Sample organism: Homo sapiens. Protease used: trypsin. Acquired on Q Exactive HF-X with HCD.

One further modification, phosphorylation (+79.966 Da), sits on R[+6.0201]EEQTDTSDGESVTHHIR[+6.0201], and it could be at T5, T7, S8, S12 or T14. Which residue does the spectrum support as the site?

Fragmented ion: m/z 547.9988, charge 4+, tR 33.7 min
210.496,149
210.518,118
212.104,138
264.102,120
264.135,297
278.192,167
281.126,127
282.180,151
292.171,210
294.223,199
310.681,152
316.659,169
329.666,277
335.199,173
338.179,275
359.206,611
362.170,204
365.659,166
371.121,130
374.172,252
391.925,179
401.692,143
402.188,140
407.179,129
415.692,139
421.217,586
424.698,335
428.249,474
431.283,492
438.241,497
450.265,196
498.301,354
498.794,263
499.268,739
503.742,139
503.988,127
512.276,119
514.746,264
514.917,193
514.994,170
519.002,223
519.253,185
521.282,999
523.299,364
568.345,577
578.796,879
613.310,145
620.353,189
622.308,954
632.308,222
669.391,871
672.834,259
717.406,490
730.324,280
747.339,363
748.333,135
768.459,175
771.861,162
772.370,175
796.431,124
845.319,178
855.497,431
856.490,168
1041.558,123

A modification at T5 accounts for y12++ at 672.834 and b6 at 845.319, whereas one at T7 does not. What is seen for y11++ at 622.308, y12++ at 672.834 and b6 at 845.319 fits T5 and does not fit S8. Supporting ion data: y9++ at 521.282, y10++ at 578.796 and y11++ at 622.308. Fit: T5, not S12. It is on T5, making the peptide R[+6.0201]EEQT[+79.9663]DTSDGESVTHHIR[+6.0201].

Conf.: 0.99
Interpreted peaks:
292.171,b2
294.223,y2
316.659,b5-H3PO4++
335.199,y5++
374.172,b6-H3PO4++
421.217,b3
424.698,b7-H3PO4++
428.249,y7++
431.283,y3
512.276,y9-H2O++
521.282,y9++
568.345,y4
578.796,y10++
613.310,y11-H2O++
622.308,y11++
632.308,b5-H3PO4
669.391,y5
672.834,y12++
730.324,p+++
747.339,b6-H3PO4
768.459,y6
771.861,y14-H3PO4++
772.370,y14-H3PO4++ M+1
845.319,b6
855.497,y7
1041.558,y9